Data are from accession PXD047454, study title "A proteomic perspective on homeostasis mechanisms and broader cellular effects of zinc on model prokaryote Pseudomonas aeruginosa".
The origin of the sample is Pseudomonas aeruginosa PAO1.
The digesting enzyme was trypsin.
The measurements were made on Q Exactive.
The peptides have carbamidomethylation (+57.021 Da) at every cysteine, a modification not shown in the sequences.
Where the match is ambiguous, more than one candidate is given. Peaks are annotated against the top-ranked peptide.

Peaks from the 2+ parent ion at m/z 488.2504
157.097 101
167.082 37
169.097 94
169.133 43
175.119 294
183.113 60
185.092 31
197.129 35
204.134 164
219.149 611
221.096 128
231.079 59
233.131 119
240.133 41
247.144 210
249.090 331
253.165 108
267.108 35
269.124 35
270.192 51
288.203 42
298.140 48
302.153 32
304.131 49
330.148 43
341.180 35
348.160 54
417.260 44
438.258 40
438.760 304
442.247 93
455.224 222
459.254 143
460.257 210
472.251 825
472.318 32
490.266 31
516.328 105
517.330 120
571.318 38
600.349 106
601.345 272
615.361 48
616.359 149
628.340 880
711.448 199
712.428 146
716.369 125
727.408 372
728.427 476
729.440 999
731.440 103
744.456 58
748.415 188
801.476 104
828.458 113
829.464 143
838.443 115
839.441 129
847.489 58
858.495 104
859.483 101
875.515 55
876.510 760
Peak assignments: y1 at 175.12, y4 at 472.25, y5 at 571.32, y6 at 628.34, y7 at 727.41, y8 at 828.46, b2 at 249.09, b3 at 348.16, y4-NH3 at 455.22, b2-CH4SO at 185.09, b2-H2O at 231.08, b3-H2O at 330.15, b4-CH4SO at 341.18, a2 at 221.10, internal PAE at 298.14
Assignment: M[Oxidation]TVGVPAER
ID confidence: 0.99
Not ruled out: none in contention
Mods: oxidation on M1
Monoisotopic mass: 974.4855 Da
Error: +0.7 ppm
Explained intensity: 32%
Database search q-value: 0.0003
Species: Pseudomonas aeruginosa
Residues whose order the peaks leave open: P6-E8
Looks chimeric with: VFLRPGTGK (2+, m/z 487.79): y2 at 204.13, b2 at 247.14, y5 at 459.25, b4 at 516.33, y6 at 615.36, y8 at 875.52